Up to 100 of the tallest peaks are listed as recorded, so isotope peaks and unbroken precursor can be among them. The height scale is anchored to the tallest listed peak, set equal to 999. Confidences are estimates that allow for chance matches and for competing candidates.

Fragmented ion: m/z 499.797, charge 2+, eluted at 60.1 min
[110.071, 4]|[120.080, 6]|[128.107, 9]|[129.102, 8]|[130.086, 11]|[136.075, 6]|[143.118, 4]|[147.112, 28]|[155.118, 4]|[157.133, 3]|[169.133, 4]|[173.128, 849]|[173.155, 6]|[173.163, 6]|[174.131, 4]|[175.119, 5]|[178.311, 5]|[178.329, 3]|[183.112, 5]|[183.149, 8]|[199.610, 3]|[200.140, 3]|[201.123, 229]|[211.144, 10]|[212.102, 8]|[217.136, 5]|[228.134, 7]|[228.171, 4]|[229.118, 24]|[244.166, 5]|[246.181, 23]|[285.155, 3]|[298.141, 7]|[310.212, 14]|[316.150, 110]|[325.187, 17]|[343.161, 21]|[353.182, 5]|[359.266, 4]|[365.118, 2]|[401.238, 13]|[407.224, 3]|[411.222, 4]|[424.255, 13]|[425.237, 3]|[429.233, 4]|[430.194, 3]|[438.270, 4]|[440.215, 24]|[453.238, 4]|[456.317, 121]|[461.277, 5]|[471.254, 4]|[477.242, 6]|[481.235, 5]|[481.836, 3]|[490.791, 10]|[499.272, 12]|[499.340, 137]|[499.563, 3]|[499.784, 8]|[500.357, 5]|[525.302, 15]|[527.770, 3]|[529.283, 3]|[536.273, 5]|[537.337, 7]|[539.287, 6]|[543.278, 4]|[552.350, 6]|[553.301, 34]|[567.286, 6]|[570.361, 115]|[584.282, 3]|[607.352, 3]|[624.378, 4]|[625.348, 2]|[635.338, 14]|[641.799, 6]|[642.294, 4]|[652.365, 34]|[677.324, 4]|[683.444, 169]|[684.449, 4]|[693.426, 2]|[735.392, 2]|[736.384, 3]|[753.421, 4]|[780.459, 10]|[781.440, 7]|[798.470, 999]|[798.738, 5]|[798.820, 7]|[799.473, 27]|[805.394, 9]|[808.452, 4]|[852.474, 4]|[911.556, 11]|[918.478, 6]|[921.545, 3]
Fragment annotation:
- y1+ +K, 147.112
- y2+ +V, 246.181
- y3+ +L, 359.266
- y4+ +P, 456.317
- y5+ +N, 570.361
- y6+ +I, 683.444
- y7+ +D, 798.470
- y8+ +L, 911.556
- b2+ +SL, 201.123
- b3+ +D, 316.150
- b4+ +I, 429.233
- b5+ +N, 543.278
- b7+ +PL, 753.421
- b8+ +V, 852.474
- y1-H2O+, 129.102
- y1-NH3+, 130.086
- y2-H2O+, 228.171
- y7-H2O+, 780.459
- y7-NH3+, 781.440
- b2-H2O+, 183.112
- b3-H2O+, 298.141
- b4-H2O+, 411.222
- b7-NH3+, 736.384
- a2+, 173.128
- a4+, 401.238
- precursor-H2O++, 490.791
- int(PL-CO), 183.149
- int(IN-CO), 200.140
- int(PL), 211.144
- int(NP), 212.102
- int(IN), 228.134
- int(LD), 229.118
- int(PLV), 310.212
- int(INP), 325.187
- int(DIN), 343.161
- int(NPLV), 424.255
- int(INPL), 438.270
- int(DINP), 440.215
- a2+ 13C, 174.131
- y6+ 13C, 684.449
- y7+ 13C, 799.473
Ranking: {"SLDINPLVK": "99%"}
Cleavages seen: 8 of 8 | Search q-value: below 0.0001 | Observed mass: 997.579 Da | Peptide ends: one end was not made by the enzyme | Residues the ladder does not order: none

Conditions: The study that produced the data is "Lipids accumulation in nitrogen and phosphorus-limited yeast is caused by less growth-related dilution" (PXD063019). Organisms in this study: Yarrowia lipolytica and Rhodotorula toruloides. Conditions of this sample: strain: IFO0880; material: cells; method: label-free data-dependent acquisition, Orbitrap Fusion Lumos. The proteins had been digested by trypsin. Fragmented using HCD.